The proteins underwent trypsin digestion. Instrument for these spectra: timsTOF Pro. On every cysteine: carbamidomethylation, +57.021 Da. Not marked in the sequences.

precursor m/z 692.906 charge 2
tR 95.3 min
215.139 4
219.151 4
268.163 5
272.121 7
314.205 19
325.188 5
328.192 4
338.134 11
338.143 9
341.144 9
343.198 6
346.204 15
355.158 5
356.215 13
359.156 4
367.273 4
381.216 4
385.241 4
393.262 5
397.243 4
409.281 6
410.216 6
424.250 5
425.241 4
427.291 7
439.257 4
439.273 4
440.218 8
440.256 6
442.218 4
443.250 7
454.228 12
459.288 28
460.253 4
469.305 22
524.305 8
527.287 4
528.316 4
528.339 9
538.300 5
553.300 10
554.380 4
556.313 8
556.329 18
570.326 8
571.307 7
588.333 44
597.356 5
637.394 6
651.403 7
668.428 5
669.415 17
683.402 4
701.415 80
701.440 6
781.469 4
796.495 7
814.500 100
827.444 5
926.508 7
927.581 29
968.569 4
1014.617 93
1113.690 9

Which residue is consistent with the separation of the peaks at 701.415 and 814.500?
Observed 113.085, residue mass 113.084, matched to leucine or isoleucine (L/I).

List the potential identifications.
GDVVSILLELQAK
Reliability: near certain, 99%

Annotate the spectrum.
y3 (346.20), y4 (459.29), y5 (588.33), y6 (701.42), y7 (814.50), y8 (927.58), y9 (1014.62), y10 (1113.69), b3 (272.12), b6 (571.31), b9 (926.51), y5-H2O (570.33), y6-H2O (683.40), y7-H2O (796.50), b5-H2O (440.22), b6-H2O (553.30), int SIL (314.21), int LLE (356.22), int SILL (427.29)

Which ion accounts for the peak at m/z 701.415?
The m/z 701.415 peak is y6, meaning the last 6 residues (LELQAK), charge 1+.

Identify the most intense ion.
m/z 814.500 is assigned as y7, that is, the last 7 residues (LLELQAK), charge 1+.

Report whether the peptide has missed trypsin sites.
There are none.

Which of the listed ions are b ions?
b3, b6 and b9.